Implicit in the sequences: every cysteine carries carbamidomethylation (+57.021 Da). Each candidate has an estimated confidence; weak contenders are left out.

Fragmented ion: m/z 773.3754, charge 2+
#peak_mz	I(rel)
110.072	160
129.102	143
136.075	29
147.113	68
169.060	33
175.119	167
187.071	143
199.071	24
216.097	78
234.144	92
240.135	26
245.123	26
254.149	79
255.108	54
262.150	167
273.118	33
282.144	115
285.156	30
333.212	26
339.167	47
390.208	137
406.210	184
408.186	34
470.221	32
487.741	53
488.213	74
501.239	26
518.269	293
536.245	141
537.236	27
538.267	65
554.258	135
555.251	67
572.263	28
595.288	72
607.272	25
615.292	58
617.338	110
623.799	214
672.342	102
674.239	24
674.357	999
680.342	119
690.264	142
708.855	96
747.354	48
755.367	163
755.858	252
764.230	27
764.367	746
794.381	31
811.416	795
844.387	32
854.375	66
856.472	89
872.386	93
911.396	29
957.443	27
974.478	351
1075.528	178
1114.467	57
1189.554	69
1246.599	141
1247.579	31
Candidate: EGLGNTYHGVQQSR
Confidence: near certain, 99%
Alternatives: none in contention
Precursor mass error: +2.0 ppm; Share of listed intensity explained: 76%; Cleavages seen: 13 of 13; Source protein: Uncharacterized protein (NEMVEDRAFT_v1g119021, A7SI28); Location: 49-62; Residues whose order the peaks leave open: none
Peak assignments: y6 (674.357), y7 (811.416), p-H2O^2+ (764.367), y8 (974.478), y4 (518.269), y11^2+ (623.799), y7^2+ (406.210), y9 (1075.528), y1 (175.119), y2 (262.150), H immonium (110.072), b2 (187.071), y11 (1246.599), y3 (390.208), b6-H2O (554.258), y12^2+ (680.342), b3-H2O (282.144), y5 (617.338), y13^2+ (708.855), b8 (872.386), internal-NT (216.097), y10^2+ (595.288), b8-H2O (854.375), y9^2+ (538.267), y11-NH3^2+ (615.292), internal-GNT-H2O (255.108), y8^2+ (487.741), b4-H2O (339.167), internal-GNT (273.118), b2-H2O (169.060), y7-NH3 (794.381), internal-LGN (285.156), Y immonium (136.075), b9-H2O (911.396), b6 (572.263), y8-NH3 (957.443), y4-NH3 (501.239), y2-NH3 (245.123)

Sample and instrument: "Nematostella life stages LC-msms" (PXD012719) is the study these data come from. Sample source (organism): Nematostella vectensis. The proteins were cleaved with trypsin. Fragmentation was carried out by HCD, with Q Exactive as the instrument.